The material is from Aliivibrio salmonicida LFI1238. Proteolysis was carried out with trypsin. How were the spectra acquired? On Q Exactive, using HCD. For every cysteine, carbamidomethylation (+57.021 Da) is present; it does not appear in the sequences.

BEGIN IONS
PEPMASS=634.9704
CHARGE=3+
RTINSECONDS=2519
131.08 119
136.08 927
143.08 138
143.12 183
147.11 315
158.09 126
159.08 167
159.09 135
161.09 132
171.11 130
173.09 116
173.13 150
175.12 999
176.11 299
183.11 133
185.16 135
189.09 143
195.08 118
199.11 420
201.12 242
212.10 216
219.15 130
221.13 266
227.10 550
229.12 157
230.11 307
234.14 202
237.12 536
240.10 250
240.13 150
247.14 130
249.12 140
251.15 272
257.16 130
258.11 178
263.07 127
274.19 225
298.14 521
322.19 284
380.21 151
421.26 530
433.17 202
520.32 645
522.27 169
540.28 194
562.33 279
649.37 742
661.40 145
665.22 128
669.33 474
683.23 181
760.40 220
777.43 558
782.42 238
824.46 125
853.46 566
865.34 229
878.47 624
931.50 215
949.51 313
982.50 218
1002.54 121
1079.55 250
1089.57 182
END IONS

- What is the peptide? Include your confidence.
  FTM[+15.9949]DDGLSAATQEVFVR
Probability correct: 99%

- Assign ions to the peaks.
  * 175.12 = y1
* 649.37 = y5
* 520.32 = y4
* 878.47 = y7
* 777.43 = y6
* 421.26 = y3
* 949.51 = y8
* 230.11 = int SAA
* 221.13 = a2
* 865.34 = b8-H2O
* 274.19 = y2
* 760.40 = y6-NH3
* 212.10 = int SAA-H2O
* 931.50 = y8-H2O
* 1089.57 = y10-H2O
* 683.23 = b6
* 380.21 = y6-H2O²⁺
* 249.12 = b2
* 257.16 = y2-NH3
* 665.22 = b6-H2O
* 158.09 = y1-NH3
* 1002.54 = y9-H2O

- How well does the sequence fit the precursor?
  The error is +3.4 ppm relative to the theoretical m/z of 634.9683.

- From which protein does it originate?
  Valine--tRNA ligase (valS, B6EMT0), residues 143 to 159.

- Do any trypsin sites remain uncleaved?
  No, none.